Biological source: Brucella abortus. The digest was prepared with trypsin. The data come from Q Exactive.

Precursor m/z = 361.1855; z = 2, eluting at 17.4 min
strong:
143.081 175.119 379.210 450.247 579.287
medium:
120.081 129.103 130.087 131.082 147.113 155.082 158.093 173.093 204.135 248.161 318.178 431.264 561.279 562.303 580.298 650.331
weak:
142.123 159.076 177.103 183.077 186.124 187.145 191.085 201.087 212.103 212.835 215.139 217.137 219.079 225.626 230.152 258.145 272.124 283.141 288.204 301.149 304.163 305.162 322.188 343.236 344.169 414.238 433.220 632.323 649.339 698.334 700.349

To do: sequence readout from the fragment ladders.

The neutral mass of the precursor (m/z 361.1855, 2+) is 720.356 Da.

The y series goes from the C-terminus, and its starting value is water plus a proton (19.018):
y1 175.119: +156.101 = R
y2 322.188: +147.069 = F
y3 379.210: +57.022 = G
y4 450.247: +71.037 = A
y5 579.287: +129.040 = E
y6 650.331: +71.044 = A
Going from the last y ion to the whole peptide (MH+): 71.03 = A

For the b series, read from the N-terminus and start from a proton (1.007):
b2 143.081: +142.074 = maybe A + A
b3 272.124: +129.043 = E

Peptide: AAEAGFR | calculated mass: 720.355 Da.

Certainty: 0.99
Labelled peaks: Imm-F at 120.081, b2 at 143.081, y1-NH3 at 158.093, internal AE-CO at 173.093, y1 at 175.119, internal AE-H2O at 183.077, internal AE at 201.087, y4^2 at 225.626, b3 at 272.124, y2-NH3 at 305.162, y2 at 322.188, y3 at 379.210, y4-NH3 at 433.220, y4 at 450.247, y5-H2O at 561.279, y5 at 579.287, y6-H2O at 632.323, y6 at 650.331